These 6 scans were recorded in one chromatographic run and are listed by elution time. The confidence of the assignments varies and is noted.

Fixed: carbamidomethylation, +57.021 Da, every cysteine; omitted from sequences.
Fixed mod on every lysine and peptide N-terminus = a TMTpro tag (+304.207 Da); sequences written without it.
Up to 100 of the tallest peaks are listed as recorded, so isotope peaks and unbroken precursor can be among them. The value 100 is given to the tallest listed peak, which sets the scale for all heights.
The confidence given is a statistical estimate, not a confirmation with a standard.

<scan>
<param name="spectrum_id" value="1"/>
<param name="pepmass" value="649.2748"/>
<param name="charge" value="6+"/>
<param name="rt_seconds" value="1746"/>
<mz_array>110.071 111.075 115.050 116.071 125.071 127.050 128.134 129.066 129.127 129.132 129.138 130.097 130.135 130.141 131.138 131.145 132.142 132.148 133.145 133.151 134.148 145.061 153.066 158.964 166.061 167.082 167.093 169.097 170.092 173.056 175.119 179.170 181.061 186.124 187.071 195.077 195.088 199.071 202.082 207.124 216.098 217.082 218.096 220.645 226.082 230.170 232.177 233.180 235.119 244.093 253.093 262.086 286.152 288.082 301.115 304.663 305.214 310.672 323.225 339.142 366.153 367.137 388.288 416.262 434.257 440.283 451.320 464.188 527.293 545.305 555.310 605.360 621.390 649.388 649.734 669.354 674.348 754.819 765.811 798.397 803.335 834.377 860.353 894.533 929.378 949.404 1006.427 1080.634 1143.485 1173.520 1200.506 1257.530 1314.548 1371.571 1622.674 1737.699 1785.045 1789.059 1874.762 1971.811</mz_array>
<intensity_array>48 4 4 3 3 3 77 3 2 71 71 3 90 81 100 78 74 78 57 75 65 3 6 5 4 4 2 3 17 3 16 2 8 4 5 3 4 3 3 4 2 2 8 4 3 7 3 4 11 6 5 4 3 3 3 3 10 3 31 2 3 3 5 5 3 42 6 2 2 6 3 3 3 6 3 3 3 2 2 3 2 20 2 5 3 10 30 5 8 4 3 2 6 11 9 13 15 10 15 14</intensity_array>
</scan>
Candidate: NM[+15.9949]YSGGENVQMN[+0.9840]GDTPHDGGHGGGGHGDCEELQR [0.85] or another sequence or form [0.15]
PTMs: oxidation on M2 and deamidation on N12; Precursor neutral mass: 3889.605 Da; Order taken from the database: N1-N8, V9-T15, L32-Q33
Peak annotations: 110.071 is Imm-H, 111.075 is Imm-H M+1, 128.134 is tag reporter, 129.127 is tag reporter, 129.132 is tag reporter, 129.138 is tag reporter, 130.135 is tag reporter, 130.141 is tag reporter, 131.138 is tag reporter, 131.145 is tag reporter, 132.142 is tag reporter, 132.148 is tag reporter, 133.145 is tag reporter, 133.151 is tag reporter, 134.148 is tag reporter, 175.119 is y1, 202.082 is internal-SGG, 226.082 is internal-GGE-H2O, 244.093 is internal-GGE, 286.152 is y2-NH3, 288.082 is internal-N[+0.9840]GD, 301.115 is internal-GEN, 305.214 is intact tag, 367.137 is internal-HDGG, 416.262 is y3, 464.188 is internal-PHDGG, 527.293 is y4-H2O, 545.305 is y4, 674.348 is y5, 754.819 is y14 2+, 834.377 is y6, 860.353 is y17-H2O 2+, 929.378 is y18-NH3 2+, 949.404 is y7, 1006.427 is y8, 1143.485 is y9, 1173.520 is b8, 1200.506 is y10, 1257.530 is y11, 1314.548 is y12, 1371.571 is y13, 1622.674 is y16, 1737.699 is y17, 1874.762 is y18, 1971.811 is y19

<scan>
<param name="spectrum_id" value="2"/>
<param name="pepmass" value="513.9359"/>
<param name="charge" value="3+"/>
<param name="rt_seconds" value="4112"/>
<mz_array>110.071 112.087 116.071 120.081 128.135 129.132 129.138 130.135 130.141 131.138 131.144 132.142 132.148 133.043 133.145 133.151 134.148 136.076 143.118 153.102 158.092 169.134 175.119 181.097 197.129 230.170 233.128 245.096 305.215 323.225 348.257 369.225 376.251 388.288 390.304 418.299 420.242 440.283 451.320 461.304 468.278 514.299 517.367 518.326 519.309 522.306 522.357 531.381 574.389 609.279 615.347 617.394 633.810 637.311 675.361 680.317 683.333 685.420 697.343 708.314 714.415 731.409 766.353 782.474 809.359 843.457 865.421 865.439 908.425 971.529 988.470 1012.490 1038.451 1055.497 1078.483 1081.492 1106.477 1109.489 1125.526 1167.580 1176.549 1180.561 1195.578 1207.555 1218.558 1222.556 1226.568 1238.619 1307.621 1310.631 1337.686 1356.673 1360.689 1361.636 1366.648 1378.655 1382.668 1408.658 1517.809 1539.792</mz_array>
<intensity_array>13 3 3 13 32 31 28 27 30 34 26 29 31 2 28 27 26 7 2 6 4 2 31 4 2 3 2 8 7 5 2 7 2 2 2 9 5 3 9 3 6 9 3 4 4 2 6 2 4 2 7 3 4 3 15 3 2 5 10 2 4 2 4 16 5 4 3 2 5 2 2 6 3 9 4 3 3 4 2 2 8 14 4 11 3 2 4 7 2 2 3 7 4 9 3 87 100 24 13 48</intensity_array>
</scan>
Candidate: YFVEAGAMAVR and a sodium ion in place of a proton (+21.982 Da), position not fixed by the fragments [0.90]
Protein: T-complex protein 1 subunit alpha (Tcp1, P28480); Precursor neutral mass: 1538.786 Da
Peak annotations: 112.087 is Imm-R-NH3, 120.081 is Imm-F, 128.135 is tag reporter, 129.132 is tag reporter, 129.138 is tag reporter, 130.135 is tag reporter, 130.141 is tag reporter, 131.138 is tag reporter, 131.144 is tag reporter, 132.142 is tag reporter, 132.148 is tag reporter, 133.145 is tag reporter, 133.151 is tag reporter, 134.148 is tag reporter, 136.076 is Imm-Y, 158.092 is y1-NH3, 175.119 is y1, 305.215 is intact tag, 440.283 is a1, 468.278 is b1, 615.347 is b2, 675.361 is y7, 714.415 is b3, 809.359 is y8-NH3, 865.439 is b4, 908.425 is y9-NH3, 1055.497 is y10-NH3, 1167.580 is a8, 1195.578 is b8, 1539.792 is p

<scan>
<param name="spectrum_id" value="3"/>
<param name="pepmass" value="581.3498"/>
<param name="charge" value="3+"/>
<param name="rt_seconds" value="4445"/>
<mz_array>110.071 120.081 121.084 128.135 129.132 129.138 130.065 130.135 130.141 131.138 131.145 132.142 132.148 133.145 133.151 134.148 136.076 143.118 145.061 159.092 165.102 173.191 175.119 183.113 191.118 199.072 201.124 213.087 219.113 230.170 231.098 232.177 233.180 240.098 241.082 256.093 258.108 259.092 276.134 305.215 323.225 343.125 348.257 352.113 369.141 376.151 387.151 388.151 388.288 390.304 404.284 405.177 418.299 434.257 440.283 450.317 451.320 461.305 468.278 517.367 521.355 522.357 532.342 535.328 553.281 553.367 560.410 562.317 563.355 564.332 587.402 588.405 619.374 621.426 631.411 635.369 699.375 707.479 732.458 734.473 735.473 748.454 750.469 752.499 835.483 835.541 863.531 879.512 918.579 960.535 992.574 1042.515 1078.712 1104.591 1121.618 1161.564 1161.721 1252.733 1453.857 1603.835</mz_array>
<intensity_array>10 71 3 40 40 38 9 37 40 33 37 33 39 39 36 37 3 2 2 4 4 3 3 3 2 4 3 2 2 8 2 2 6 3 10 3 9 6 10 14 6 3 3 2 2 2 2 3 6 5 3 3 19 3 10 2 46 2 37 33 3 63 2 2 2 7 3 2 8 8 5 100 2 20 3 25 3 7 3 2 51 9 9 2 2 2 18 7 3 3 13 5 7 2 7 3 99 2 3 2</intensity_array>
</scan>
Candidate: LVAFQEEVAK [0.99]
PTMs: only the fixed ones; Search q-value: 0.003; Protein: 1-phosphatidylinositol 4,5-bisphosphate phosphodiesterase beta-1 (Plcb1, P10687); Precursor neutral mass: 1741.028 Da; Order taken from the database: none
Peak annotations: 120.081 is Imm-F, 121.084 is Imm-F M+1, 128.135 is tag reporter, 129.132 is tag reporter, 129.138 is tag reporter, 130.135 is tag reporter, 130.141 is tag reporter, 131.138 is tag reporter, 131.145 is tag reporter, 132.142 is tag reporter, 132.148 is tag reporter, 133.145 is tag reporter, 133.151 is tag reporter, 134.148 is tag reporter, 191.118 is internal-AF-CO, 219.113 is internal-AF, 231.098 is internal-EE-CO, 240.098 is internal-QE-H2O, 241.082 is internal-EE-H2O, 258.108 is internal-QE, 259.092 is internal-EE, 276.134 is internal-FQ, 305.215 is intact tag, 369.141 is internal-QEE-H2O, 387.151 is internal-QEE, 390.304 is a1, 405.177 is internal-FQE, 418.299 is b1, 451.320 is y1, 517.367 is b2, 522.357 is y2, 560.410 is a3, 588.405 is b3, 621.426 is y3, 707.479 is a4, 732.458 is y4-H2O, 735.473 is b4, 750.469 is y4, 835.541 is a5, 863.531 is b5, 879.512 is y5, 992.574 is b6, 1104.591 is b7-NH3, 1121.618 is b7

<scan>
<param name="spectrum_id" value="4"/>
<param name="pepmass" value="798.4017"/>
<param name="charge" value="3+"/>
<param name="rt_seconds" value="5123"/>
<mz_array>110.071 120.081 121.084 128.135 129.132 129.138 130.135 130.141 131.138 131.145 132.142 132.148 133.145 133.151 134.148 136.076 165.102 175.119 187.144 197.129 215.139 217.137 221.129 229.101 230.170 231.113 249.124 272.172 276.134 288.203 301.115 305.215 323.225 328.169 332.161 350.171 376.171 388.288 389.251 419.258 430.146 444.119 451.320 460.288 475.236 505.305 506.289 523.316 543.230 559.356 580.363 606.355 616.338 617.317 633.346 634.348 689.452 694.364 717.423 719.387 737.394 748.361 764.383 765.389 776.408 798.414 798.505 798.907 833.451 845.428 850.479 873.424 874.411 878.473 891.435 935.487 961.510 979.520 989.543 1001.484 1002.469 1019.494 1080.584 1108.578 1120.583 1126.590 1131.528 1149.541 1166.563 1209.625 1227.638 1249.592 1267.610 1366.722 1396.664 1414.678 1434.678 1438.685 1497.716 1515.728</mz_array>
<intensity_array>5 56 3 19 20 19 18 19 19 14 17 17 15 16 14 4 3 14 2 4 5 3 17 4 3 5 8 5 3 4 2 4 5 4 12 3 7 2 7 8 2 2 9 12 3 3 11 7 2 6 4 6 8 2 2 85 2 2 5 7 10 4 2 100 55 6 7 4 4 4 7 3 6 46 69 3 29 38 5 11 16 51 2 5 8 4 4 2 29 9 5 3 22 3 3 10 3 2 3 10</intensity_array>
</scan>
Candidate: NSQMITFTFQN[+0.9840]GCVATLR [0.99]
PTMs: deamidation on N11; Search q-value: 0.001; Precursor neutral mass: 2392.183 Da; Order taken from the database: none
Peak annotations: 120.081 is Imm-F, 121.084 is Imm-F M+1, 128.135 is tag reporter, 129.132 is tag reporter, 129.138 is tag reporter, 130.135 is tag reporter, 130.141 is tag reporter, 131.138 is tag reporter, 131.145 is tag reporter, 132.142 is tag reporter, 132.148 is tag reporter, 133.145 is tag reporter, 133.151 is tag reporter, 134.148 is tag reporter, 175.119 is y1, 187.144 is internal-IT-CO, 197.129 is internal-IT-H2O, 215.139 is internal-IT, 221.129 is internal-TF-CO, 231.113 is internal-TF-H2O, 249.124 is internal-TF, 276.134 is internal-FQ, 288.203 is y2, 301.115 is internal-QN[+0.9840]G, 305.215 is intact tag, 332.161 is internal-TFT-H2O, 350.171 is internal-TFT, 389.251 is y3, 419.258 is b1, 460.288 is y4, 506.289 is b2, 559.356 is y5, 606.355 is a3, 616.338 is b3-H2O, 617.317 is b3-NH3, 634.348 is b3, 719.387 is y6, 737.394 is a4, 748.361 is b4-NH3, 765.389 is b4, 776.408 is y7, 850.479 is a5, 873.424 is y8-H2O, 874.411 is y8-NH3, 878.473 is b5, 891.435 is y8, 961.510 is b6-H2O, 979.520 is b6, 1001.484 is y9-H2O, 1002.469 is y9-NH3, 1019.494 is y9, 1108.578 is b7-H2O, 1126.590 is b7, 1149.541 is y10-NH3, 1166.563 is y10, 1209.625 is b8-H2O, 1227.638 is b8, 1249.592 is y11-H2O, 1267.610 is y11, 1396.664 is y12-H2O, 1414.678 is y12, 1497.716 is y13-H2O, 1515.728 is y13

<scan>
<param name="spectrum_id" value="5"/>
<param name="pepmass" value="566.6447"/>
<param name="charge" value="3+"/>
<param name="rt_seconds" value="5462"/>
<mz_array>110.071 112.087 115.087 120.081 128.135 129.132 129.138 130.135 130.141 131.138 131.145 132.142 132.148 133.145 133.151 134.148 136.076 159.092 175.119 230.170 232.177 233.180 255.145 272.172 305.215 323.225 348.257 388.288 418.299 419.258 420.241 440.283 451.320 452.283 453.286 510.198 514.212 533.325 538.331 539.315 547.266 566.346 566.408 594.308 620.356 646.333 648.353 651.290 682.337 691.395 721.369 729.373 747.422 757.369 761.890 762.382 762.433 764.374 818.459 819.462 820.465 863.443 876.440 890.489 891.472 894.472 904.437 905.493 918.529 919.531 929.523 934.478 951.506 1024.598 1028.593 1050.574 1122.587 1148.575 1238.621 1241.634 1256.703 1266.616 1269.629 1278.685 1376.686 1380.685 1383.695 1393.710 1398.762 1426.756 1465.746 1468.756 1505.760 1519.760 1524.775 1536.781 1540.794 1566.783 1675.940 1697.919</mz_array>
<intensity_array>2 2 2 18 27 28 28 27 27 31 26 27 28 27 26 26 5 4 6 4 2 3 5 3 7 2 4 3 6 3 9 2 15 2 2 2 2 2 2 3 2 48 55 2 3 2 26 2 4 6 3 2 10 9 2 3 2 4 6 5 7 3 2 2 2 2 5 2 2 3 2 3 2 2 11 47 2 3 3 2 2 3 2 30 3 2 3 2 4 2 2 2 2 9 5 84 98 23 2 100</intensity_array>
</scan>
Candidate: no reliable match
Precursor neutral mass: 1696.912 Da

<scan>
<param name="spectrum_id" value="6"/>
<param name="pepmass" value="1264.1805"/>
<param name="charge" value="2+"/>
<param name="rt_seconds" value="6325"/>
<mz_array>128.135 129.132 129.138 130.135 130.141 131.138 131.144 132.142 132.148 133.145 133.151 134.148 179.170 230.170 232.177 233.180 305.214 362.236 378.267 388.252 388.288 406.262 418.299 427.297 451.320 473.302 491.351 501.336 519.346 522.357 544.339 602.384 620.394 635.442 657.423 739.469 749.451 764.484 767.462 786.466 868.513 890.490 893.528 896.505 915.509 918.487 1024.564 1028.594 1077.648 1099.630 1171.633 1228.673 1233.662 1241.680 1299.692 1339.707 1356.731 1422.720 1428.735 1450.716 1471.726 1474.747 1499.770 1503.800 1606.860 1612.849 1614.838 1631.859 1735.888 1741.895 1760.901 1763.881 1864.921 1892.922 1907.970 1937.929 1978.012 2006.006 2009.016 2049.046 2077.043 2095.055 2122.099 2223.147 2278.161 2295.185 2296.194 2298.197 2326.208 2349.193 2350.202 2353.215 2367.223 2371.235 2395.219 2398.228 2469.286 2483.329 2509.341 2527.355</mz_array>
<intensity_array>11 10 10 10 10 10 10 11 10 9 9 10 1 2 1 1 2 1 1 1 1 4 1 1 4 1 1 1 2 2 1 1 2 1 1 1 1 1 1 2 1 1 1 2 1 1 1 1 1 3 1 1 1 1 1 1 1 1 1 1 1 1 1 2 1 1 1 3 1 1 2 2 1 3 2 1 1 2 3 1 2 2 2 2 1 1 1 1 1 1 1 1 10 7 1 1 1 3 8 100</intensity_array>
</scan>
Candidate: TITFEQFQEALEELAK with a sodium ion in place of a proton (+21.982 Da); the site is not settled [0.90]
Protein: Tubulin polymerization-promoting protein (Tppp, D3ZQL7); Precursor neutral mass: 2526.346 Da
Peak annotations: 128.135 is tag reporter, 129.132 is tag reporter, 129.138 is tag reporter, 130.135 is tag reporter, 130.141 is tag reporter, 131.138 is tag reporter, 131.144 is tag reporter, 132.142 is tag reporter, 132.148 is tag reporter, 133.145 is tag reporter, 133.151 is tag reporter, 134.148 is tag reporter, 305.214 is intact tag, 378.267 is a1, 406.262 is b1, 451.320 is y1, 491.351 is a2, 501.336 is b2-H2O, 519.346 is b2, 522.357 is y2, 602.384 is b3-H2O, 620.394 is b3, 635.442 is y3, 739.469 is a4, 749.451 is b4-H2O, 764.484 is y4, 767.462 is b4, 868.513 is a5, 896.505 is b5, 915.509 is y5, 1024.564 is b6, 1028.594 is y6, 1099.630 is y7, 1171.633 is b7, 1228.673 is y8, 1299.692 is b8, 1339.707 is y9-NH3, 1356.731 is y9, 1428.735 is b9, 1499.770 is b10, 1503.800 is y10, 1612.849 is b11, 1614.838 is y11-NH3, 1631.859 is y11, 1735.888 is a12, 1760.901 is y12, 1763.881 is b12, 1864.921 is a13, 1892.922 is b13, 1907.970 is y13, 1978.012 is a14, 2006.006 is b14, 2009.016 is y14, 2049.046 is a15, 2077.043 is b15, 2122.099 is y15, 2527.355 is p

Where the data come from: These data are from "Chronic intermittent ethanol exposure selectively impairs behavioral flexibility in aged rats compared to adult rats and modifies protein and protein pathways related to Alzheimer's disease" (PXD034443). The sample was taken from Rattus norvegicus. Recorded for this sample: material: hippocampus; time: aged (70 weeks old at start); tmt mix: ethanol gavage and water gavage rats; fraction: 7. The proteins were cleaved with trypsin. The instrument in this experiment was Q Exactive HF.